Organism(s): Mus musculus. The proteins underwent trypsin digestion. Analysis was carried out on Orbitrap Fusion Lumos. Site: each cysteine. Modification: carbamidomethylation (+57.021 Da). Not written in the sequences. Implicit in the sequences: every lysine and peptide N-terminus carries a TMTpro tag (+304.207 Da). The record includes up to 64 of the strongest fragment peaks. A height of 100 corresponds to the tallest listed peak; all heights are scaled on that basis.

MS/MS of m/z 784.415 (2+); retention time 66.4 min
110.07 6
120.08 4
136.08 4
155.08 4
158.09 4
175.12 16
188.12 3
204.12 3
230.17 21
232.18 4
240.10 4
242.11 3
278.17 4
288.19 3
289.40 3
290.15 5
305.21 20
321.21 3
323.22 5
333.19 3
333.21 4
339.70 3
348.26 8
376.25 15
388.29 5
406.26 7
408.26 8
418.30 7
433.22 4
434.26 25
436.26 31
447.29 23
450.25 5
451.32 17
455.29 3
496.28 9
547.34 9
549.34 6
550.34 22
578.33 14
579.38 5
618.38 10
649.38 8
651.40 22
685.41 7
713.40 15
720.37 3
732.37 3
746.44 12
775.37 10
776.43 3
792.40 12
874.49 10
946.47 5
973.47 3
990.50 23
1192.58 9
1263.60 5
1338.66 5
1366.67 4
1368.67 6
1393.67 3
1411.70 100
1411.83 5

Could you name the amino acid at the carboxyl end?
Arginine, written R.

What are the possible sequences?
1) AAMPTPGSTAGFR: secure, 99%

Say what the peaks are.
120.08 Imm-F, 158.09 y1-NH3, 175.12 y1, 242.11 internal-PGS, 305.21 cleaved tag, 348.26 a1, 376.25 b1, 433.22 y4-NH3, 447.29 b2, 450.25 y4, 578.33 b3, 775.37 y8-NH3, 776.43 b5, 792.40 y8, 973.47 y10-NH3, 990.50 y10, 1192.58 y12

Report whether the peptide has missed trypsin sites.
Missed cleavages: none.

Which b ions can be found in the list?
b1, b2, b3 and b5.

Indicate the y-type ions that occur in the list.
y1, y4, y8, y10 and y12.